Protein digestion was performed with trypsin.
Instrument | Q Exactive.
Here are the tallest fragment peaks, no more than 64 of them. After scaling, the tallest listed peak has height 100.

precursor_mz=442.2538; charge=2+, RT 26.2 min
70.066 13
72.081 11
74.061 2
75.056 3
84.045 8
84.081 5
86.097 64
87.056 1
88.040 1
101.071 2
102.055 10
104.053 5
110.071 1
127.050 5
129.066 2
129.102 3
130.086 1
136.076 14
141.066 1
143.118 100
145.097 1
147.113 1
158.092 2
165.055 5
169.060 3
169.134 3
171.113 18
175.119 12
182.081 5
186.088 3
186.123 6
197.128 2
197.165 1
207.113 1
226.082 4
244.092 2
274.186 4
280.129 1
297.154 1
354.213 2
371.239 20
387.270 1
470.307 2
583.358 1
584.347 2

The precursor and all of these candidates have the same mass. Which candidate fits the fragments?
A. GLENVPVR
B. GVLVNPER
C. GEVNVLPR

The peptide is GLENVPVR (A).

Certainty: confident, 99%
Peaks accounted for: a2 = 143.12, Imm-L/I = 86.10, y3 = 371.24, b2 = 171.11, Imm-P = 70.07, y1 = 175.12, Imm-V = 72.08, Imm-E = 102.06, Imm-E-18 = 84.05, internal EN-18 = 226.08, y2 = 274.19, internal VP-28 = 169.13, internal VP = 197.13, y3-17 = 354.21, y5 = 584.35, internal EN = 244.09, y4 = 470.31, y1-17 = 158.09, Imm-N = 87.06